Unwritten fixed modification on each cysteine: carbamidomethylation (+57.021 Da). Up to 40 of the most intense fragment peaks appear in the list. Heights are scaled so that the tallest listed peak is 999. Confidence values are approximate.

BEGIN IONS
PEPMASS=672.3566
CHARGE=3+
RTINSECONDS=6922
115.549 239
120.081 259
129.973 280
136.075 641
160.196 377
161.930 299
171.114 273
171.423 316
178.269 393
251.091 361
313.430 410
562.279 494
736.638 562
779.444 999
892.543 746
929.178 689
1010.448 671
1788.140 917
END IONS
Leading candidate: NHSISGIGEDLLGAYLISR - about even
Neutral mass: 2014.048 Da
Peak assignments:
ion	m/z
Imm-Y	136.08
b11^2	562.28
y7	779.44
b10	1010.45

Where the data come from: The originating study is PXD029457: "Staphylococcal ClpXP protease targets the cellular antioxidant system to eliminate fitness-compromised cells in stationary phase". The sample derives from Staphylococcus aureus. The study asks how Staphylococcus aureus maintains population fitness in stationary phase after growth with excess glucose, proposing that acetate-induced protein damage triggers ClpXP-dependent cell death by degrading antioxidant capacity. Proteomes of a clpP mutant and wild type were compared in stationary phase, with three biological replicates per group. The protease used was trypsin. Instrument for these spectra: Orbitrap Fusion Lumos.